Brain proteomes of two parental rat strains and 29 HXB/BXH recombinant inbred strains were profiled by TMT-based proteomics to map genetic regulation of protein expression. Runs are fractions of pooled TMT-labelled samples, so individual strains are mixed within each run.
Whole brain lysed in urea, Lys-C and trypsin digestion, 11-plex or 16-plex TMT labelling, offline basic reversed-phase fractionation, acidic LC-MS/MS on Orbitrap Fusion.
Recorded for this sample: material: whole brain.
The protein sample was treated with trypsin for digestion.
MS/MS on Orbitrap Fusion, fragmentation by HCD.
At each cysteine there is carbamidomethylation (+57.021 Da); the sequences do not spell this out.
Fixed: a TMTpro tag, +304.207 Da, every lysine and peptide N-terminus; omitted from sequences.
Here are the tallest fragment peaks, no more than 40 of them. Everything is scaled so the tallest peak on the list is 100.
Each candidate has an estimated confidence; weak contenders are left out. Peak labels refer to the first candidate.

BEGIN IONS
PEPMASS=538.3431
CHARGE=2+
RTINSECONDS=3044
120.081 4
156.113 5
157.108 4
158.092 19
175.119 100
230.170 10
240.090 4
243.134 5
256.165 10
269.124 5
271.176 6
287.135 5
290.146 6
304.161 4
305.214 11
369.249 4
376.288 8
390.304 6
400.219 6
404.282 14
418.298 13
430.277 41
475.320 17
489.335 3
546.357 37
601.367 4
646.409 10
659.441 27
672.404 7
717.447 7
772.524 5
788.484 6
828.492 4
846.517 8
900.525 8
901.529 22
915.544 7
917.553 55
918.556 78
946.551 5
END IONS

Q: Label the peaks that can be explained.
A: y1 at 175.119, b3 at 546.357, b4 at 659.441, y1-NH3 at 158.092, b2 at 475.320, b1 at 404.282, whole tag at 305.214, internal AAL at 256.165, a1 at 376.288, y6 at 672.404, y3-NH3 at 400.219, b5 at 772.524, internal LE at 243.134, y2-NH3 at 287.135, y2 at 304.161, y1-H2O at 157.108, y5 at 601.367, internal AALL at 369.249

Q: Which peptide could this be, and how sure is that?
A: VAALLER
Confidence: firm, 98%

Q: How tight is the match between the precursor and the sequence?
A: Taking 538.3434 as the calculated m/z, the error equals -0.5 ppm.

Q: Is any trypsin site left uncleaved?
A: It has none.